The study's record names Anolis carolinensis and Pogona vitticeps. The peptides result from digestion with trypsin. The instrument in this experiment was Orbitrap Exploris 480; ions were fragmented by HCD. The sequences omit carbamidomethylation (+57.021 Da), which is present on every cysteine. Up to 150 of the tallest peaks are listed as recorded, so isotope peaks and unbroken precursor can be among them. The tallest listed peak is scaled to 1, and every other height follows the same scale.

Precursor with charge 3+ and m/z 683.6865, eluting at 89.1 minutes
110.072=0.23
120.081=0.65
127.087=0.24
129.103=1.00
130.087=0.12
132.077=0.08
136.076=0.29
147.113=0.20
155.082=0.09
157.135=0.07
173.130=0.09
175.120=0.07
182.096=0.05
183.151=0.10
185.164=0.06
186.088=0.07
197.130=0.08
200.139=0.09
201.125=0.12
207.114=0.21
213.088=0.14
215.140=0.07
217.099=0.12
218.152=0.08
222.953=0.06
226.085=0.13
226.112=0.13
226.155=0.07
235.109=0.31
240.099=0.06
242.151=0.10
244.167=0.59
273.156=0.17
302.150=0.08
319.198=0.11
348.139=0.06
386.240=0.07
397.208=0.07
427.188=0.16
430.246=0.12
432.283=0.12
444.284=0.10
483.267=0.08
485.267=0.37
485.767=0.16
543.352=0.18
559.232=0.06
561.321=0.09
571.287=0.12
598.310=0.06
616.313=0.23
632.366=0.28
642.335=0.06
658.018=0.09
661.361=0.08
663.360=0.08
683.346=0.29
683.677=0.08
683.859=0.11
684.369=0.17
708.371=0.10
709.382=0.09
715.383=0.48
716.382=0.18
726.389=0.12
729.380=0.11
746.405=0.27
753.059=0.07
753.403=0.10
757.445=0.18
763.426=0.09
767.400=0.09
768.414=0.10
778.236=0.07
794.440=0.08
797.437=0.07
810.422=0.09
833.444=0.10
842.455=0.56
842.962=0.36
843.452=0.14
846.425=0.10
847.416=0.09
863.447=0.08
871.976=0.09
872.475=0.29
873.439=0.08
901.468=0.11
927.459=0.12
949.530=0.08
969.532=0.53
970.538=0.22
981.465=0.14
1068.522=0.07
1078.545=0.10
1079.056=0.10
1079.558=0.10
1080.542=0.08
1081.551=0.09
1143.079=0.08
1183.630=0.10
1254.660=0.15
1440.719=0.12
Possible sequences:
1. FSMPGFKADVPDVDVSLPK 99%
PTMs: none; Calculated monoisotopic mass: 2048.0289 Da; Explained intensity: 45%; Cleavages seen: 12 of 18; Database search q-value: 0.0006; Taxon: Pogona vitticeps
Peak labels:
120.081: F immonium
129.103: y1-H2O+
130.087: y1-NH3+
147.113: y1+
207.114: a2+
217.099: b2-H2O+
226.155: y2-H2O+
235.109: b2+
244.167: y2+
302.150: PGF internal
348.139: b3-H2O+
430.246: PGFK internal
444.284: y4+
485.267: y9++
485.767: y9++ iso1
543.352: y5+
616.313: PGFKAD internal
757.445: y7+
833.444: y16-H2O++
842.455: y16++
842.962: y16++ iso1
872.475: y8+
969.532: y9+
970.538: y9+ iso1
981.465: b9+
1183.630: y11+
1254.660: y12+